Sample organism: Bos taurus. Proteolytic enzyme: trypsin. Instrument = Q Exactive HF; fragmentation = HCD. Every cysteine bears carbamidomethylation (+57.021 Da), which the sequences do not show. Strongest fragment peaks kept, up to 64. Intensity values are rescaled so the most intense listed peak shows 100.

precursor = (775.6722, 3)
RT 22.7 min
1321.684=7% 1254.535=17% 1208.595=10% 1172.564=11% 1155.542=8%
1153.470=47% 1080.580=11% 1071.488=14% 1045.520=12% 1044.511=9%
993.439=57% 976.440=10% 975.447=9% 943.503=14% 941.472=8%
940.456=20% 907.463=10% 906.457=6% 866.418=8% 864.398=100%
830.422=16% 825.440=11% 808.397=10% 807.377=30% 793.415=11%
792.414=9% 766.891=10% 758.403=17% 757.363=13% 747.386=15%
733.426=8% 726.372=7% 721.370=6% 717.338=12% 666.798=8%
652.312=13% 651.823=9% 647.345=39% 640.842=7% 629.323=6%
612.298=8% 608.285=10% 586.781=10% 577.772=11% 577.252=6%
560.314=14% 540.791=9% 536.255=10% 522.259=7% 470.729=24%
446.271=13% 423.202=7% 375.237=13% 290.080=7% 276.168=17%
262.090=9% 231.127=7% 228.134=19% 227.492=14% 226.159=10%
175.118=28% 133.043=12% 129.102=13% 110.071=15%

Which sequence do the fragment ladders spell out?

With m/z 775.6722 and charge 3+, the precursor has a neutral mass of 2323.995 Da.

y series (read from the C-terminus; start 19.018, water plus a proton):
y1 175.118: +156.100 = R
y2 276.168: +101.050 = T
y3 375.237: +99.069 = V
y4 446.271: +71.034 = A
y5 560.314: +114.043 = N
y6 647.345: +87.031 = S
y7 807.377: +160.032 = C(+57.02)
y8 864.398: +57.021 = G
y9 993.439: +129.041 = E
y10 1153.470: +160.031 = C(+57.02)
y11 1254.535: +101.065 = T
Difference between MH+ and the last y ion: 1070.47 = an open gap

Take a proton (1.007) as the start and read the b series from the N-terminus:
b2 226.159: +225.152 = possibly K + P (order not shown)
b? 825.440: +599.281 = an open gap
b? 940.456: +115.016 = D
b? 1071.488: +131.032 = M

Sequence with mass gaps: <225.152><599.281>DMTCEGCSNAVTR.

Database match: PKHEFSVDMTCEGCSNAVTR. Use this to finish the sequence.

225.152 Da is PK, whose residues add up to 225.148.
599.281 Da is HEFSV, whose residues add up to 599.270.
Whole peptide: calculated 2323.998 Da, measured 2323.995.

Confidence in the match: 98%
Interpreted peaks: 110.071 is imm H | 133.043 is imm C(cam) | 175.118 is y1 | 226.159 is b2 | 276.168 is y2 | 290.080 is int. CE | 375.237 is y3 | 446.271 is y4 | 470.729 is b8(2+) | 536.255 is b9(2+) | 560.314 is y5 | 577.772 is b10-H2O(2+) | 586.781 is b10(2+) | 647.345 is y6 | 666.798 is b11(2+) | 807.377 is y7 | 808.397 is b7-NH3 | 825.440 is b7 | 864.398 is y8 | 940.456 is b8 | 975.447 is y9-H2O | 993.439 is y9 | 1071.488 is b9 | 1153.470 is y10 | 1172.564 is b10 | 1254.535 is y11